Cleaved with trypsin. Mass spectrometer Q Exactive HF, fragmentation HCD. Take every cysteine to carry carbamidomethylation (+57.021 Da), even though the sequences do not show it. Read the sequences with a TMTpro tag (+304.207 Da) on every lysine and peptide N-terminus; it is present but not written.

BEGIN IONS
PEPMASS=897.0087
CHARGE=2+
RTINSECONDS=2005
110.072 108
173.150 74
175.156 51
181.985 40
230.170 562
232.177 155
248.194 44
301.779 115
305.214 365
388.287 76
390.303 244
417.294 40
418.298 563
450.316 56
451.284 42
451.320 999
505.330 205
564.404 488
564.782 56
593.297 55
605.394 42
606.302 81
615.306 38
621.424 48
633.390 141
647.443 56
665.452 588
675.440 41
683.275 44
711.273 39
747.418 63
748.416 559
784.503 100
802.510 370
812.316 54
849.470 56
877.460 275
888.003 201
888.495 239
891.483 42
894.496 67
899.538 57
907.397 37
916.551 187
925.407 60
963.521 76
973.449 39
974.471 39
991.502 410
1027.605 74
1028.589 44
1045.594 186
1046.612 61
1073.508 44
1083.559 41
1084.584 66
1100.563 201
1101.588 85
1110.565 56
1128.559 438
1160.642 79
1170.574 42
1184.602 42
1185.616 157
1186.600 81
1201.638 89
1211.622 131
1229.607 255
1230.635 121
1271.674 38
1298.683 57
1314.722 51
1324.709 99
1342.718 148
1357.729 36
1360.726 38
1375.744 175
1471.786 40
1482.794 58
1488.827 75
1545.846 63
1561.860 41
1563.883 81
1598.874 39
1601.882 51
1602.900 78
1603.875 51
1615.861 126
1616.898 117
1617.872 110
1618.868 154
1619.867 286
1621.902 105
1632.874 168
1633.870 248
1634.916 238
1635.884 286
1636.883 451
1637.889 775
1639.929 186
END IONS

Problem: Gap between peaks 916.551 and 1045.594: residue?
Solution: They sit 129.043 apart, and that matches glutamate (E) (residue mass 129.043).

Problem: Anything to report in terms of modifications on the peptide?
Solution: Nope.

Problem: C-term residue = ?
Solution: Lysine, K.

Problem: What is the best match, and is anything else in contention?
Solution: LSQDENHTIK
Estimated probability: 99%

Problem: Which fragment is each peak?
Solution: 110.07 is imm. H | 305.21 is intact tag | 390.30 is a1+ | 418.30 is b1+ | 451.32 is y1+ | 505.33 is b2+ | 564.40 is y2+ | 564.78 is b7++ | 605.39 is a3+ | 606.30 is b8-H2O++ | 615.31 is b8++ | 633.39 is b3+ | 647.44 is y3-H2O+ | 665.45 is y3+ | 748.42 is b4+ | 784.50 is y4-H2O+ | 802.51 is y4+ | 849.47 is a5+ | 877.46 is b5+ | 888.00 is precursor-H2O++ | 888.50 is precursor-NH3++ | 916.55 is y5+ | 974.47 is b6-NH3+ | 991.50 is b6+ | 1045.59 is y6+ | 1100.56 is a7+ | 1128.56 is b7+ | 1229.61 is b8+